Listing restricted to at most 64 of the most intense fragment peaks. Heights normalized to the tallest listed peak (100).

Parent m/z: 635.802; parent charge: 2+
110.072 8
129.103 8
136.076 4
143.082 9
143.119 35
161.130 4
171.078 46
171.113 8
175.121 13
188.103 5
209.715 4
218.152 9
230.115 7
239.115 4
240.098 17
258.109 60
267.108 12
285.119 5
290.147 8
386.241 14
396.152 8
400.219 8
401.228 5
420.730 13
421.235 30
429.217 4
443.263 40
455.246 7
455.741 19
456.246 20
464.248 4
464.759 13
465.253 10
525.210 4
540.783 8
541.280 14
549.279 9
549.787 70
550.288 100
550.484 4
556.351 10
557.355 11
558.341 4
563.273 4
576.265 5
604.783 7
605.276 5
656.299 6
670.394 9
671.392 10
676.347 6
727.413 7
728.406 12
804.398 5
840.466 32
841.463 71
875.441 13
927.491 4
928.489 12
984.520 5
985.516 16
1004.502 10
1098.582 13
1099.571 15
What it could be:
1) [Formyl]-THEAQIQEMR (prob. 0.20)
2) T[Formyl]HEAQIQEMR (prob. 0.05)
The site of the modification is ambiguous.
Peak labels, assuming the first: immonium H = 110.072; y1 = 175.121; a2 = 239.115; b2 = 267.108; b3 = 396.152; y7-H2O++ = 429.217; y5 = 676.347; y6 = 804.398; y7 = 875.441; y8 = 1004.502

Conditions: Organism of origin: Homo sapiens. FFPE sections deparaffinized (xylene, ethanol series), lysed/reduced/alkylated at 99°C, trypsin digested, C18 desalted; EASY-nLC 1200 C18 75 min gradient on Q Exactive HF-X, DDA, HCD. Conditions of this sample: material: kidney biopsy, formalin-fixed paraffin-embedded; clinical group: focal segmental glomerulosclerosis (children). The digesting enzyme was trypsin. Which fragmentation method? HCD.